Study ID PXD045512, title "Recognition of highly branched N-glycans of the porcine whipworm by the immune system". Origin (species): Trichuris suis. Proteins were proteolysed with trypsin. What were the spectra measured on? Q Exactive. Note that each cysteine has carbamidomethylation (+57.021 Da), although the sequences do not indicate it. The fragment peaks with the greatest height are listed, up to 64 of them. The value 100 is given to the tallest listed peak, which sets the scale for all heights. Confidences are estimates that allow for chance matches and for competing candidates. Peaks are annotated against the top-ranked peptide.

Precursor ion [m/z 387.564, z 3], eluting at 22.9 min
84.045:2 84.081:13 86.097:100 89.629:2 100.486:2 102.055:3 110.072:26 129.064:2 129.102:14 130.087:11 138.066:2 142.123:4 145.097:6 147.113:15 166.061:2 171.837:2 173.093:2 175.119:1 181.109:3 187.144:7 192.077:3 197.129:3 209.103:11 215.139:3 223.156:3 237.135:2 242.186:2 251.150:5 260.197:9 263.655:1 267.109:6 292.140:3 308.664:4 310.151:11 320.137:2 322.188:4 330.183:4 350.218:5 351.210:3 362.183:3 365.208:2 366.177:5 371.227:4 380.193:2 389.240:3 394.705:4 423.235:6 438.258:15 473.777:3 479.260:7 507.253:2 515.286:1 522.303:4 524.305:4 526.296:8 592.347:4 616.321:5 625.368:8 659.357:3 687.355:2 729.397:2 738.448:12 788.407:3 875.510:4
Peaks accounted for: 147.11 y1+ +K, 260.20 y2+ +L, 389.24 y3+ +E, 526.30 y4+ +H, 263.66 y4++, 625.37 y5+ +V, 738.45 y6+ +L, 875.51 y7+ +H, 438.26 y7++, 473.78 y8++ +A, 524.31 y9++ +T, 215.14 b2+ +IT, 423.24 b4+ +AH, 129.10 y1-H2O+, 130.09 y1-NH3+, 242.19 y2-H2O+, 371.23 y3-H2O+, 197.13 b2-H2O+, 187.14 a2+, 145.10 internal TA-CO, 173.09 internal TA, 181.11 internal AH-CO, 209.10 internal AH, 223.16 internal HL-CO, 237.14 internal VH, 251.15 internal HL, 267.11 internal HE, 292.14 internal TAH-H2O, 310.15 internal TAH, 322.19 internal AHL, 350.22 internal HLV, 362.18 internal HEL-H2O, 366.18 internal VHE, 380.19 internal HEL, 479.26 internal LVHE, 84.05 E-H2O immonium, 84.08 K-NH3 immonium, 86.10 L/I immonium, 102.06 E immonium, 110.07 H immonium
Possible identities:
1. ITAHLVHELK - 0.99
PTMs: none
Formula: C53H89N15O14
Share of listed intensity explained: 85%
Backbone bonds with an ion: 9 of 9
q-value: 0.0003
Protein's organism: Trichuris suis
Observed mass: 1159.670 Da
Residues the ladder does not order: none